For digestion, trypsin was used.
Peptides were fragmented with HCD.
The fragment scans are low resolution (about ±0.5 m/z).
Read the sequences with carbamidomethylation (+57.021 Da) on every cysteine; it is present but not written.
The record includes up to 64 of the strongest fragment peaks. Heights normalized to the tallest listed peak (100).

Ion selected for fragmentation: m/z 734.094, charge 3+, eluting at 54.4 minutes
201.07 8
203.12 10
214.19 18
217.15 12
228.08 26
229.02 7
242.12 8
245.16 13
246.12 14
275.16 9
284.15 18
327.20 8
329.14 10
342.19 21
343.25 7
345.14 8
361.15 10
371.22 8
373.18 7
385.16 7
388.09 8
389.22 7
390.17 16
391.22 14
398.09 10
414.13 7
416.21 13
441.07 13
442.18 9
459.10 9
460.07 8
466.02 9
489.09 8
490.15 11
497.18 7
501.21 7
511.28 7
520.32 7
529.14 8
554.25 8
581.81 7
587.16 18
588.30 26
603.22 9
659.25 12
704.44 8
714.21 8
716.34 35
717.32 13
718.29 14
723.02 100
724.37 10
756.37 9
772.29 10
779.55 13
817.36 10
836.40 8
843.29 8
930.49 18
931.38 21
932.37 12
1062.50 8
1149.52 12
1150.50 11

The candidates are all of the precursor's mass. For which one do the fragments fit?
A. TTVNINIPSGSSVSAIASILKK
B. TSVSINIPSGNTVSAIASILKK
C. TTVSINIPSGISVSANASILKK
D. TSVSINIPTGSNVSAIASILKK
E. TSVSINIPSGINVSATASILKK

A, TTVNINIPSGSSVSAIASILKK.

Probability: 0.99
Ions assigned:
203.12,b2+
275.16,y2+
284.15,b3-H2O+
371.22,y3-NH3+
388.09,y3+ or a4+
398.09,b4-H2O+
416.21,b4+
466.02,y9++
511.28,b5-H2O+
529.14,b5+
588.30,y5+
659.25,y6+
723.02,y15++
756.37,b7+
772.29,y7+
779.55,y16++
836.40,y17++ or b8-NH3+
843.29,y8+
930.49,y9+